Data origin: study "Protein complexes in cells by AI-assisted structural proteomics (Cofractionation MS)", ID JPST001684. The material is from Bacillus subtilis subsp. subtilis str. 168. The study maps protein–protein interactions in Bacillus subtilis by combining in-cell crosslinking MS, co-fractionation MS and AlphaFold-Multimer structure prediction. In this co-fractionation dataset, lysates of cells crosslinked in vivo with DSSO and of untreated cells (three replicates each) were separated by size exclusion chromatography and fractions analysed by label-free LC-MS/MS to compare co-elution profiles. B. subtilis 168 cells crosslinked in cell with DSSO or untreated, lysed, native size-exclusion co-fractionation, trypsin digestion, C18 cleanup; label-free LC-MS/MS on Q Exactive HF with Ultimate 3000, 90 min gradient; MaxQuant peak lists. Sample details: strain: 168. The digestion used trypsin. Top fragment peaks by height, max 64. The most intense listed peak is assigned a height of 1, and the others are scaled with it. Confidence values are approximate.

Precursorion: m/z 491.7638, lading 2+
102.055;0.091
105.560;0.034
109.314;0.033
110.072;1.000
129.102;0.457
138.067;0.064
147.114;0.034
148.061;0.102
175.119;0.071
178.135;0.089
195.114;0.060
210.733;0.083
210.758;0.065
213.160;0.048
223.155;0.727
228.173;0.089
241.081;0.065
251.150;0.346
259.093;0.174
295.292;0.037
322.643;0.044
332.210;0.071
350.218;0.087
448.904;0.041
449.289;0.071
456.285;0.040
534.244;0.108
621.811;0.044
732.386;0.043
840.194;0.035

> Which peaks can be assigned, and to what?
{"102.055": "imm(E)", "110.072": "imm(H)", "148.061": "y_1", "213.160": "int IV", "223.155": "a_2", "228.173": "int VK", "251.150": "b_2", "259.093": "y_2-H2O", "332.210": "b_3-H2O", "350.218": "b_3", "449.289": "b_4", "456.285": "int VVKE", "534.244": "y_4", "732.386": "y_6"}

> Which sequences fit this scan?
HIVVKEEE
Confidence: probable, 95%
Lower-ranked matches: n/a

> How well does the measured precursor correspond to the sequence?
Expected m/z 491.7638; deviation -0.1 ppm.

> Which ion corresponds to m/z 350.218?
The peak at m/z 350.218 comes from b_3, that is, the first 3 residues (HIV), charge 1+.